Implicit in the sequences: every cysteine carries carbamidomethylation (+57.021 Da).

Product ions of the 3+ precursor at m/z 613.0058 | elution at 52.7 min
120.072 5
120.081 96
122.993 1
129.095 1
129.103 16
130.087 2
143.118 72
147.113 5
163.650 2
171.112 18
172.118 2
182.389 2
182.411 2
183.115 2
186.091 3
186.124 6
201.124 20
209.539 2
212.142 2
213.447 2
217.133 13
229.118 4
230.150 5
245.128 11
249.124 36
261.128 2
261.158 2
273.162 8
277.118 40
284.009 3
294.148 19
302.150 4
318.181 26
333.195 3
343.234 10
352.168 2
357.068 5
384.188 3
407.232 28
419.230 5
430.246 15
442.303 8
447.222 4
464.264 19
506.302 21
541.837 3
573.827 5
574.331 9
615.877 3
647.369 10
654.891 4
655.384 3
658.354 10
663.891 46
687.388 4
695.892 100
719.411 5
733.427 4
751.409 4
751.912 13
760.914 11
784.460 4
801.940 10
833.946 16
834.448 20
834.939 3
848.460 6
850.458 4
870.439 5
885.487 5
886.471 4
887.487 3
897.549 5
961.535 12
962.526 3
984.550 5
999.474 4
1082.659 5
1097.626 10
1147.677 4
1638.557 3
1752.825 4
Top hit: GIFEPFGKIDNIVLM(+15.99)K
How sure: 0.99
Modified residues: oxidation on M15 | Formula: C86H137N19O23S | Precursor mass error: +5.5 ppm | Intensity explained: 75% | Taxon: Homo sapiens | Measured neutral mass: 1835.996 Da | Residues the ladder does not order: G1-I2, G7-K8, N11-I12
Peak assignments: Imm-F = 120.08, y1-H2O = 129.10, y1-NH3 = 130.09, a2 = 143.12, y1 = 147.11, b2 = 171.11, b2+i = 172.12, internal GK = 186.12, internal ID-CO = 201.12, internal PF-CO = 217.13, internal ID = 229.12, y2-CH4SO = 230.15, internal PF = 245.13, internal LM(+15.99) = 261.13, internal IF = 261.16, y2-NH3 = 277.12, y2 = 294.15, internal PFG = 302.15, b3 = 318.18, internal FGK = 333.20, y3-CH4SO = 343.23, y3 = 407.23, a4 = 419.23, internal PFGK = 430.25, y4-CH4SO = 442.30, b4 = 447.22, y4 = 506.30, y10^2 = 573.83, y11^2 = 647.37, internal PFGKID = 658.35, y12-CH4SO^2 = 663.89, y12^2 = 695.89, y6 = 733.43, y13-H2O^2 = 751.41, y7-CH4SO = 784.46, y14^2 = 833.95, y14^2+i = 834.45, y7 = 848.46, y8 = 961.54, y10-CH4SO = 1082.66

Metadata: Organism of origin: Homo sapiens. Digestion protease: trypsin. MS/MS fragmentation: HCD.